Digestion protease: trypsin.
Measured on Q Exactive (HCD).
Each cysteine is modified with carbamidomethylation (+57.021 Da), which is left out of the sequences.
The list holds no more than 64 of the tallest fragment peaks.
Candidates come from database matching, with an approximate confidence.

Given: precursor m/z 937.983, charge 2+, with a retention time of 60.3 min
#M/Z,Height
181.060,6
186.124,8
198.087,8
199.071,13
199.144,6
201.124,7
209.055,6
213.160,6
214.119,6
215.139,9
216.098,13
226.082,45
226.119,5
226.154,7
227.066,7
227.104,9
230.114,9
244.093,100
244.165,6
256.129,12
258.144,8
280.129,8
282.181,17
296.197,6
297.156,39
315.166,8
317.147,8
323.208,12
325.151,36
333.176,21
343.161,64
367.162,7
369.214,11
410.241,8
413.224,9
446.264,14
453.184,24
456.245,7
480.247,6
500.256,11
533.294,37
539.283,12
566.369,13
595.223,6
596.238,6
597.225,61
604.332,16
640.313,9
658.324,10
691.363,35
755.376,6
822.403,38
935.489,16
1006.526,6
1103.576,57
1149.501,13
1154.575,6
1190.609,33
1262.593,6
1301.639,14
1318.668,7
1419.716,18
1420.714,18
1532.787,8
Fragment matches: 333.176 y_3 +GEK | 446.264 y_4 +L | 533.294 y_5 +S | 604.332 y_6 +A | 691.363 y_7 +S | 822.403 y_8 +M | 935.489 y_9 +I | 1006.526 y_10 +A | 1103.576 y_11 +P | 1190.609 y_12 +S | 1318.668 y_13 +Q | 1419.716 y_14 +T | 1532.787 y_15 +L | 244.093 b_2 +EN | 343.161 b_3 +V | 456.245 b_4 +L | 258.144 y_2-H2O | 1301.639 y_13-NH3 | 226.082 b_2-H2O | 227.066 b_2-NH3 | 325.151 b_3-H2O | 539.283 b_5-H2O | 216.098 a_2 | 315.166 a_3 | 186.124 internal NV-CO | 201.124 internal SL | 213.160 internal VL | 214.119 internal NV | 215.139 internal LT | 230.114 internal TQ | 256.129 internal SPA | 282.181 internal PAI | 317.147 internal TQS | 369.214 internal SPAI | 413.224 internal PAIM | 500.256 internal PAIMS | 1420.714 y_14 iso1
Proposed sequence: ENVLTQSPAIMSASLGEK (confident)
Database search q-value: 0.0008; Observed mass: 1873.951 Da